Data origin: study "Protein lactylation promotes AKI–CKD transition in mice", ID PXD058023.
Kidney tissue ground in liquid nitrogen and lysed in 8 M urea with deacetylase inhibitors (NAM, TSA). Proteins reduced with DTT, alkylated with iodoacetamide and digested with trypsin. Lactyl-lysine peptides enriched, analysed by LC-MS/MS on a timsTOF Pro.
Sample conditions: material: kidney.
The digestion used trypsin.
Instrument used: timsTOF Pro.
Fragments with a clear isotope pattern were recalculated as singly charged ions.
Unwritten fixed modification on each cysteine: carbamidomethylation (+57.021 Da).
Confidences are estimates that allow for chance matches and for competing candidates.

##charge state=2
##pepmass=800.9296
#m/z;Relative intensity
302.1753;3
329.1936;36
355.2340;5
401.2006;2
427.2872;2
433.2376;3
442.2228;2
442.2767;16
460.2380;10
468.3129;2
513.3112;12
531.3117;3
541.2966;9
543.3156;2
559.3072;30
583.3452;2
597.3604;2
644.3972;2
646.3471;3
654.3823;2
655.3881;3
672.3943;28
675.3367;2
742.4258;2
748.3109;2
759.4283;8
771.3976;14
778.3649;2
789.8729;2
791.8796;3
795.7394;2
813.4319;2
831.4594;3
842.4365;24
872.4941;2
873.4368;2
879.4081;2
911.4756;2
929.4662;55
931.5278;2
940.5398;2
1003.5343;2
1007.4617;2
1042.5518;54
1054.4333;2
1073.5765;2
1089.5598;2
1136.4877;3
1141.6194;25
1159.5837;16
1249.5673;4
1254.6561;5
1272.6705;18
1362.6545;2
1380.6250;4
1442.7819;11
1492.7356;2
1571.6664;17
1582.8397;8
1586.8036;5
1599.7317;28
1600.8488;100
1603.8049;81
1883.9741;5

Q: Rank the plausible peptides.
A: SASK(+86.04)VISAEEALPGR
Confidence: high, 90%

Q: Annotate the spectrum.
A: y3 (329.1936), ISAE internal (401.2006), y4 (442.2767), b4 (460.2380), y5 (513.3112), a5 (531.3117), b5-H2O (541.2966), b5 (559.3072), a6 (644.3972), b6-H2O (654.3823), b6 (672.3943), b7 (759.4283), y7 (771.3976), b8-NH3 (813.4319), y8 (842.4365), y9 (929.4662), y10 (1042.5518), y11 (1141.6194), b11 (1159.5837), b12-H2O (1254.6561), b12 (1272.6705), y13 (1442.7819), p (1600.8488)

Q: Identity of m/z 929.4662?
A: The m/z 929.4662 peak is y9, meaning the last 9 residues (SAEEALPGR), charge 1+.

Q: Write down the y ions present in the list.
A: y3, y4, y5, y7, y8, y9, y10, y11 and y13.

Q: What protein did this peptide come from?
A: Mitochondrial peptide methionine sulfoxide reductase (Msra, Q9D6Y7), residues 24 to 38.